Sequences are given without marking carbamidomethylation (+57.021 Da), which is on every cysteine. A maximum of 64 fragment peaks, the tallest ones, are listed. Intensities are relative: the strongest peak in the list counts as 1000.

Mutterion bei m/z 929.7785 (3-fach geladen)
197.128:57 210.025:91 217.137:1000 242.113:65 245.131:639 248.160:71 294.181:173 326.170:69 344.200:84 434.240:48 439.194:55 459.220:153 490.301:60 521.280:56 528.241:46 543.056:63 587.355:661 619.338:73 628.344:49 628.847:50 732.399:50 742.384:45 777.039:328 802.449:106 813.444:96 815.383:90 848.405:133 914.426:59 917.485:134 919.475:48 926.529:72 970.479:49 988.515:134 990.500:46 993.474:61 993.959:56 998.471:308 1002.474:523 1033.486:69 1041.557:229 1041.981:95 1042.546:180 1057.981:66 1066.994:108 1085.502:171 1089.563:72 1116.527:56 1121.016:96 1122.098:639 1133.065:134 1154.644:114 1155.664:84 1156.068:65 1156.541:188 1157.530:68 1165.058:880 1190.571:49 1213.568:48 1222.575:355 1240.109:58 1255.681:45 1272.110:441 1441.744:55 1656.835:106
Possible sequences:
  MIVDPVEPHGEM(ox)KFQWDLNAWTK - probable
Chemical formula: C127H187N31O36S2
Mass error: -2.1 ppm
Explained intensity: 50%
Backbone bonds with an ion: 9 of 22
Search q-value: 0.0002
Order not shown by the fragments: M1-I2, P8-D17, L18-A20, T22-K23
Matched peaks: a2 217.14, y19^2 1165.06, b2 245.13, y16^2 1002.47, y21^2 1272.11, y20^2 1222.58, y19-17^2 1156.54, y21^3 848.41, y17^2 1066.99, y20^3 815.38, b3 344.20, y2 248.16, int PVE 326.17, y17-18^2 1057.98, y16-18^2 993.47, y21-64^2 1240.11, int PV 197.13, y16-17^2 993.96, y18^2 1116.53, y6 732.40, y16-64^2 970.48, y20-64^2 1190.57, y3 434.24, y20-18^2 1213.57

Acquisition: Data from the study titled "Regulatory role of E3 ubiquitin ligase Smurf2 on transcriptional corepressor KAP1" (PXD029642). Species: Homo sapiens. Conditions of this sample: strain: HEK293T; material: cells; genotype: FLAG-KAP1 overexpression. The peptides result from digestion with trypsin. Fragmentation: HCD; instrument: Q Exactive.